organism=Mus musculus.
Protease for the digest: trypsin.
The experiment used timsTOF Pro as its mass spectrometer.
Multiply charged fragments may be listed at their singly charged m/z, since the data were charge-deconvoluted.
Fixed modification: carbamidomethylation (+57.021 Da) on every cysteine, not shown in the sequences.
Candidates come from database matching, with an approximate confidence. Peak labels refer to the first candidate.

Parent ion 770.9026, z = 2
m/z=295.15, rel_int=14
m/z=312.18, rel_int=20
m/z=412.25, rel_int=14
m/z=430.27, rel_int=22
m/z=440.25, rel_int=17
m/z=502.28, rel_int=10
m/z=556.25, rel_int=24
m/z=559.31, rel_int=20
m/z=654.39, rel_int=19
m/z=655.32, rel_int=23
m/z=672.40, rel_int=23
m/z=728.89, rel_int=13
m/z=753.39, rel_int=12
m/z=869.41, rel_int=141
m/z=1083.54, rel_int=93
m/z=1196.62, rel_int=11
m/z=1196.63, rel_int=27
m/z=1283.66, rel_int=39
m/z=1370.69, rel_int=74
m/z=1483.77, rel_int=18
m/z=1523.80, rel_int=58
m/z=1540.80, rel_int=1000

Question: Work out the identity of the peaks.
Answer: [(312.18, "y2+"), (556.25, "y4+"), (655.32, "y5+"), (869.41, "y7+"), (1083.54, "y8+"), (1196.63, "y9+"), (1283.66, "y10+"), (1370.69, "y11+"), (1483.77, "y12+"), (672.40, "b6+"), (295.15, "y2-NH3+"), (440.25, "b5-H2O+"), (654.39, "b6-H2O+"), (1540.80, "precursor+"), (502.28, "int SSLK[hydroxyisobutyryl]")]

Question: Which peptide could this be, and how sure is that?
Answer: GISSLK[hydroxyisobutyryl]VDVEDHR (prob. 90%)

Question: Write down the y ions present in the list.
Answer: y2, y4, y5, y7, y8, y9, y10, y11 and y12.

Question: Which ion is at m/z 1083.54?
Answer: The annotation at m/z 1083.54 is y8+, which stands for the last 8 residues (KVDVEDHR), charge 1+.

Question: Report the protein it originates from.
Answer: C-type lectin domain family 10 member A (Clec10a, P49300), residues 96 to 108 (not unique: other genes encoding it, 2).

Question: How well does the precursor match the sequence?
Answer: The m/z calculates to 770.9019, so the error is +0.9 ppm.